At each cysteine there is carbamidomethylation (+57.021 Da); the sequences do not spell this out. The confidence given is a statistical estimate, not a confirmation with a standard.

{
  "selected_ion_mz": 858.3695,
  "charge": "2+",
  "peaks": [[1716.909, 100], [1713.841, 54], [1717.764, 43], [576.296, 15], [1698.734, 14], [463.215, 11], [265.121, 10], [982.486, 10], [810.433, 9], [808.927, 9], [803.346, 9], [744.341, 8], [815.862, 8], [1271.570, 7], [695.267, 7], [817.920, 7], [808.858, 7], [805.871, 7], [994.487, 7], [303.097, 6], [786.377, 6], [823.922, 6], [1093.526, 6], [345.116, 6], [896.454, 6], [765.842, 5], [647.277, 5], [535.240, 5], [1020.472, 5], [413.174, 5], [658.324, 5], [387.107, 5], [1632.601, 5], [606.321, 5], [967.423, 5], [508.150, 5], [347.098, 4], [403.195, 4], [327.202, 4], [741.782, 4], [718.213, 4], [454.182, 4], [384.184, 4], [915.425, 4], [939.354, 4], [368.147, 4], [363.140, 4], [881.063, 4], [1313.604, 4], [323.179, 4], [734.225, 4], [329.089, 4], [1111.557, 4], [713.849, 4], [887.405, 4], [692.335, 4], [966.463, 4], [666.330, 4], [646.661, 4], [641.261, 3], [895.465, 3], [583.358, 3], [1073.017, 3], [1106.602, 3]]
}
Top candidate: EGCVCQSGYVLNSDK
How sure: probable
Alternative assignments: n/a
Mods: only the fixed ones
Precursor mass error: -2.7 ppm
Explained intensity: 10%
Precursor neutral mass: 1714.724 Da
Order taken from the database: E1-C3, V4-Q6, G8-V10, N12-K15
Annotated peaks:
b3-H2O 329.089
b3 347.098
y4 463.215
y5 576.296
y8 895.465
y9 982.486
y10-NH3 1093.526

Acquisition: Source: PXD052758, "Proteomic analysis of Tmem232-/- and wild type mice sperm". The biological source of the sample is Mus musculus. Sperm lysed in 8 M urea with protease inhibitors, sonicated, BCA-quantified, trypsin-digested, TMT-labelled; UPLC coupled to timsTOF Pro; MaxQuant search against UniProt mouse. The sample: material: sperm from caudal epididymis; time: 8 weeks old; multiplexed genotypes: Tmem232 knockout and wild type. Digested with trypsin. Mass spectrometer used: timsTOF Pro. Fragment peaks have been charge-reduced to 1+ wherever their charge could be determined.